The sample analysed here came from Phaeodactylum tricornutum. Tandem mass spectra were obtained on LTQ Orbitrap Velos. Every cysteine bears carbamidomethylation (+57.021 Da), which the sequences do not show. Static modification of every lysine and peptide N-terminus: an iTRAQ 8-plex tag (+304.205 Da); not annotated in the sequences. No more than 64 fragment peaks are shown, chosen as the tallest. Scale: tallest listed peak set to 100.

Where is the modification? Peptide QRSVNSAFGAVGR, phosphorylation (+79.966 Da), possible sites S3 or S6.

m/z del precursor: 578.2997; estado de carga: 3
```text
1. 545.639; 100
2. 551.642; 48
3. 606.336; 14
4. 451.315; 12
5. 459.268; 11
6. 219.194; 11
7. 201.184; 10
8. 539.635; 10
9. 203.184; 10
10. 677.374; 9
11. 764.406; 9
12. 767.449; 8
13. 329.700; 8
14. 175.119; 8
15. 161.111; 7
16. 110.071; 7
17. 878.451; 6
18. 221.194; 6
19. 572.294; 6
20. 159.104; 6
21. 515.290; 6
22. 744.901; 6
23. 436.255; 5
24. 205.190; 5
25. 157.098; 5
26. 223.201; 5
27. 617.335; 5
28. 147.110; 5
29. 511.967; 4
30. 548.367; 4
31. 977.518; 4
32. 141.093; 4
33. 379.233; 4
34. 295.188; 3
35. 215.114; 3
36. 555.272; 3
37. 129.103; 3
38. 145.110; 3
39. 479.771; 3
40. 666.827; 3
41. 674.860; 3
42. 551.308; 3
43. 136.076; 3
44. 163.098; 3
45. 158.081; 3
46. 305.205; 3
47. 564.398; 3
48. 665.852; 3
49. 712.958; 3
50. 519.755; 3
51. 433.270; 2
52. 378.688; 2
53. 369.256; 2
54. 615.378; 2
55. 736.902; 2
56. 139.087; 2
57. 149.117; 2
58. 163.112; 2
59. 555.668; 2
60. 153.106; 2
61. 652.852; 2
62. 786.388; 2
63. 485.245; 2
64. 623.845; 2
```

Assigned site S3: QRS(ph)VNSAFGAVGR. When tested against y8 at 764.406, y9 at 878.451 and y10 at 977.518, the placement at S3 holds and the placement at S6 does not.

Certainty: 99%
Fragment matches: 545.64: precursor-H3PO4^3+, 606.34: y6, 459.27: y5, 677.37: y7, 764.41: y8, 329.70: b3-H3PO4^2+, 175.12: y1, 878.45: y9, 572.29: precursor-H2O^3+, 515.29: b7-H3PO4^2+, 436.26: b5-H3PO4^2+, 157.10: internal VG, 617.34: b9-H3PO4^2+, 977.52: y10, 379.23: b4-H3PO4^2+, 295.19: b2^2+, 215.11: y2-NH3, 555.27: b7-H2O^2+, 129.10: internal VG-CO, 479.77: b6-H3PO4^2+, 519.76: b6-H2O^2+, 433.27: b1, 378.69: b3^2+, 652.85: b10-H3PO4^2+, 485.25: b5^2+